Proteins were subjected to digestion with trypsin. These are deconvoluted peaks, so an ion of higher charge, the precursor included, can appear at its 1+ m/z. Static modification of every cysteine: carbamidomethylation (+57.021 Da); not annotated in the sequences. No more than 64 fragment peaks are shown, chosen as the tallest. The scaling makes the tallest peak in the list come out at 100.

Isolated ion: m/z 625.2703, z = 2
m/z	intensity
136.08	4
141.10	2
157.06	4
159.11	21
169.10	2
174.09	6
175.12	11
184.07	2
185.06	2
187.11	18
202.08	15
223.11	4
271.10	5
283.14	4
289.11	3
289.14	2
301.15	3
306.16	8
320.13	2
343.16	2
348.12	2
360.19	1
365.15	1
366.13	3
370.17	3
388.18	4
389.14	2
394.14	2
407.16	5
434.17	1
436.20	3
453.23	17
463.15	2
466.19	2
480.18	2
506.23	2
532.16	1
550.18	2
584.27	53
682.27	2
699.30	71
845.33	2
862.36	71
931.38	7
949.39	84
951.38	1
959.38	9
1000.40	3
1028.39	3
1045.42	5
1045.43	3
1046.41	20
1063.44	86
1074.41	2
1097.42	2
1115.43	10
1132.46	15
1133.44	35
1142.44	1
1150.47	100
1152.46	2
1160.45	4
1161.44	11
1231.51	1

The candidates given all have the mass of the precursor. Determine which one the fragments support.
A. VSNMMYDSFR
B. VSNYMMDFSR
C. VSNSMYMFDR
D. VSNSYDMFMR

Answer: D (VSNSYDMFMR).

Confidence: firm
Fragment matches:
y1: 175.12
y2: 306.16
y3: 453.23
y4: 584.27
y5: 699.30
y6: 862.36
y7: 949.39
y8: 1063.44
y9: 1150.47
b2: 187.11
b3: 301.15
b4: 388.18
y2-NH3: 289.14
y3-NH3: 436.20
y5-NH3: 682.27
y6-NH3: 845.33
y7-H2O: 931.38
y7-H2O 2+: 466.19
y8-H2O: 1045.43
y8-NH3: 1046.41
y9-H2O: 1132.46
y9-NH3: 1133.44
b2-H2O: 169.10
b3-H2O: 283.14
b4-H2O: 370.17
a2: 159.11
a4: 360.19
int(SN-CO): 174.09
int(SN-H2O): 184.07
int(SN): 202.08
int(SNS-H2O): 271.10
int(SNS): 289.11
int(SYD-H2O): 348.12
int(NSY): 365.15
int(SYD): 366.13
int(DMF): 394.14
int(NSYD): 480.18
Imm-Y: 136.08